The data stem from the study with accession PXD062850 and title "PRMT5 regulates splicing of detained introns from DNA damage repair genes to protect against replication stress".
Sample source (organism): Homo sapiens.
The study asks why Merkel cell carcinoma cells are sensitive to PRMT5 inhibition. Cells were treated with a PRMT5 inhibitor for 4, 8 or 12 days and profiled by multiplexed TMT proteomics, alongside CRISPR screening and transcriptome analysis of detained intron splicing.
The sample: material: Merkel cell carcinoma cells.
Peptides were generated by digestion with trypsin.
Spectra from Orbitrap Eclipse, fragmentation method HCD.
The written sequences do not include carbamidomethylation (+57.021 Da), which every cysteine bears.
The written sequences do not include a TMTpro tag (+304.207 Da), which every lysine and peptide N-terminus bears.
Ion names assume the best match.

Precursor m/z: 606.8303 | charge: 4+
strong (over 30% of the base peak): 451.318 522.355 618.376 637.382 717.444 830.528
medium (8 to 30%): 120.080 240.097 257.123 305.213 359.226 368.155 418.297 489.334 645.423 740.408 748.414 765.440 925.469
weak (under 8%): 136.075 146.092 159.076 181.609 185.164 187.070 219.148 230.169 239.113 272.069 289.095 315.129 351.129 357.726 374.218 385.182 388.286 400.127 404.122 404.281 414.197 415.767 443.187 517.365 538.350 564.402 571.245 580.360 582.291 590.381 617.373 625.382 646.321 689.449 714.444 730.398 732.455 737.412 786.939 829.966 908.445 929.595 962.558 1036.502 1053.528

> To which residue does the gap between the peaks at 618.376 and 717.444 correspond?
The interval measures 99.068 and matches valine (V), residue mass 99.068.

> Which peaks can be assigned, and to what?
y1+ 451.318 | y2+ 522.355 | y3+ 637.382 | y4+ 765.440 | y5+ 925.469 | y6+ 1053.528 | b1+ 418.297 | b2+ 489.334 | b3+ 618.376 | b4+ 717.444 | b5+ 830.528 | b6+ 929.595 | y4-NH3+ 748.414 | y4-H2O++ 374.218 | y5-NH3+ 908.445 | y6-NH3+ 1036.502 | y7-H2O++ 582.291 | y8-H2O++ 646.321 | a3+ 590.381 | a4+ 689.449 | internal GE-CO 159.076 | internal GE 187.070 | internal QQ 257.123 | internal QC 289.095 | internal GEQ 315.129 | internal QQQ 385.182 | internal CQD 404.122 | internal VGEQ 414.197 | internal GEQQ 443.187 | cleaved tag 305.213

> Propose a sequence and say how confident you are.
LAEVLVGEQQQCQDAK (prob. 0.99)
Probable co-eluting peptide: VLQSFTVDSSK (3+), giving b2+ 517.365 | y2+ 538.350 | y3+ 625.382 | b3+ 645.423 | b4+ 732.455 | y4+ 740.408